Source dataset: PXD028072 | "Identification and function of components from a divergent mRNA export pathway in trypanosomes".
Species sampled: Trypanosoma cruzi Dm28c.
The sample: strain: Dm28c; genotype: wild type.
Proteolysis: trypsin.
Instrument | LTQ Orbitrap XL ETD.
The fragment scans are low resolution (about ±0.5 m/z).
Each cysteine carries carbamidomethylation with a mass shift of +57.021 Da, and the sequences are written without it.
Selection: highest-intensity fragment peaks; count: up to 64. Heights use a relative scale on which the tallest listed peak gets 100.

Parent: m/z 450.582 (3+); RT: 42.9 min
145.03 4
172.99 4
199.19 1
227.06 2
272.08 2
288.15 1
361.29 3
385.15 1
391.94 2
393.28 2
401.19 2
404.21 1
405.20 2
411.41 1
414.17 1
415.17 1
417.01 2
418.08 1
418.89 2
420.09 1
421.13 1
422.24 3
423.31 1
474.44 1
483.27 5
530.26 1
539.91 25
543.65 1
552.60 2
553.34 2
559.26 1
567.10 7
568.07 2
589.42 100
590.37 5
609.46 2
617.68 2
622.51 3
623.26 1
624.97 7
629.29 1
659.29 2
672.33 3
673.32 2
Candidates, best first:
1) TAVIEDVAEFKK: 99%
Share of listed intensity explained: 71%
Bonds covered: 6 of 11
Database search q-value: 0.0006
Precursor neutral mass: 1348.724 Da
Labelled peaks:
422.24 → y3
361.29 → y6++
483.27 → y8++
539.91 → y9++
589.42 → y10++
624.97 → y11++
172.99 → b2
405.20 → y3-NH3
145.03 → a2
423.31 → y3 iso1